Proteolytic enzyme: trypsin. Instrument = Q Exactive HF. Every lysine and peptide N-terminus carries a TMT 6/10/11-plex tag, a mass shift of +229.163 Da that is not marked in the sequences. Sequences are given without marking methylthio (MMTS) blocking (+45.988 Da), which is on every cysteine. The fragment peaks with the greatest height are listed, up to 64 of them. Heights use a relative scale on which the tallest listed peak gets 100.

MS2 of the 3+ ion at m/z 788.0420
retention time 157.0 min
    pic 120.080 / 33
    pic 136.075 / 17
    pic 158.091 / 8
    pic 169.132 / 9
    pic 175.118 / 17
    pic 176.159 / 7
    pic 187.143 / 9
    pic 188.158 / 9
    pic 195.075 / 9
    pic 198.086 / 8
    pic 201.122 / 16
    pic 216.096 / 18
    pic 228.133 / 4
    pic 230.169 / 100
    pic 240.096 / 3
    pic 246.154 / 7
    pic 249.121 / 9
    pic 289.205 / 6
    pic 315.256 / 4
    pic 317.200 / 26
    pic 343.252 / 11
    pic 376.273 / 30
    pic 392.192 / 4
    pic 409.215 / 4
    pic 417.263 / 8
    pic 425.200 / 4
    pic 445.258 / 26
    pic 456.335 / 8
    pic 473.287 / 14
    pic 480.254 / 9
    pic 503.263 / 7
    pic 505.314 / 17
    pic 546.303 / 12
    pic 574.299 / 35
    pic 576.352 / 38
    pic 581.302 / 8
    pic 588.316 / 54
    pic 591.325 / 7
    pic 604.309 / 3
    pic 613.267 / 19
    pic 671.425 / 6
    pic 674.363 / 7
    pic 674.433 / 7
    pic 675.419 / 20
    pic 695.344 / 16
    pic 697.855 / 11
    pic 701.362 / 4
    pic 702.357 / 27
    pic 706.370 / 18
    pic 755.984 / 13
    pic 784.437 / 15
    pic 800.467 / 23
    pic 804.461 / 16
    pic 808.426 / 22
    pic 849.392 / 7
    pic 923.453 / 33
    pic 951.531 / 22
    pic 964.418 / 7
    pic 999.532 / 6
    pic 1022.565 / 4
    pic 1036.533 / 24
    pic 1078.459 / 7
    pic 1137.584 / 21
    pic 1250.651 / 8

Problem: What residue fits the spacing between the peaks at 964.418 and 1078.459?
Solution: The spacing of 114.041 matches asparagine (N), whose residue mass is 114.043.

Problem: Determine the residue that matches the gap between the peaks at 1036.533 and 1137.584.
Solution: For a gap of 101.051, the match is threonine (T), with residue mass 101.048.

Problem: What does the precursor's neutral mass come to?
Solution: That works out to 2361.104 Da: (m/z − 1.00728) × 3.

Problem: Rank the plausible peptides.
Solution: SQEQM(+15.99)DNFTLDINTAYAR (confidence 99%)

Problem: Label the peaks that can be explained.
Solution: 230.169 = intact tag, 574.299 = b3, 120.080 = immonium F, 923.453 = y8, 702.357 = b4, 445.258 = b2, 317.200 = b1, 1036.533 = y9, 808.426 = y7, 1137.584 = y10, 175.118 = y1, 136.075 = immonium Y, 695.344 = y6, 546.303 = a3, 480.254 = y4, 158.091 = y1-NH3, 581.302 = y5, 417.263 = a2, 674.363 = a4, 964.418 = b6, 246.154 = y2, 1078.459 = b7, 849.392 = b5, 289.205 = a1, 409.215 = y3, 392.192 = y3-NH3

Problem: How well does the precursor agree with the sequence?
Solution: Calc. m/z 788.0443, error -2.9 ppm.